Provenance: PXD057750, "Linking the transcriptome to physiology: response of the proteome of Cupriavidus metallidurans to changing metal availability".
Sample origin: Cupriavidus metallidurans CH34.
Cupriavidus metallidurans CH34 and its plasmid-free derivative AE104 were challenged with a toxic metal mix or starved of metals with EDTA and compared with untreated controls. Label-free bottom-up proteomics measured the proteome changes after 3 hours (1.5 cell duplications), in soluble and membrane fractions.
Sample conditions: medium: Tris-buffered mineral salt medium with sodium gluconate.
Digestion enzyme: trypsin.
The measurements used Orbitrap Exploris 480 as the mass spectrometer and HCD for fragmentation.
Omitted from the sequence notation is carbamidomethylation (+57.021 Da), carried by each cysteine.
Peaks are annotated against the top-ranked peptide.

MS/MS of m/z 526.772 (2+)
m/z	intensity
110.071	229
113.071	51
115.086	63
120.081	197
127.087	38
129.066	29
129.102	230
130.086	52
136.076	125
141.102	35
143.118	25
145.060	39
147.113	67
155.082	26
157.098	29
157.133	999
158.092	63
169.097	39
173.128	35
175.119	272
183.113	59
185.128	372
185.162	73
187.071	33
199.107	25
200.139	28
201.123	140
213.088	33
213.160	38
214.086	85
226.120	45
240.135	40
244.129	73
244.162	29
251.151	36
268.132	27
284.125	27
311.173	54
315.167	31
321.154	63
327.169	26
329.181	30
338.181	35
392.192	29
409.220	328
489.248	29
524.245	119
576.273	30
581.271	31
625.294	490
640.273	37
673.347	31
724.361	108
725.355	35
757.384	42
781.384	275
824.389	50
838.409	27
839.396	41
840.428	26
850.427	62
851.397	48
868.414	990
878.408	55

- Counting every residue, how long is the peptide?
  Length: 10 residues.

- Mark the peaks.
    129.102 int. GV-CO
  136.076 imm(Y)
  145.060 int. SG
  157.098 int. GV
  157.133 a2
  158.092 y1-NH3
  173.128 int. LS-CO
  175.119 y1
  183.113 int. LS-H2O
  185.128 b2
  187.071 int. DA
  201.123 int. LS
  226.120 int. SGV-H2O
  244.129 int. SGV
  244.162 a3
  311.173 b4-H2O
  321.154 y2-NH3
  329.181 b4
  338.181 y2
  392.192 y3-NH3
  409.220 y3
  524.245 y4
  625.294 y5
  724.361 y6
  781.384 y7
  868.414 y8

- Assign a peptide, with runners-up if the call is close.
  ALSGVTDAYR
Probability: 99%

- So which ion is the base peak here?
  The ion a2 gives the peak at m/z 157.133; it corresponds to the first 2 residues (AL), charge 1+, minus CO.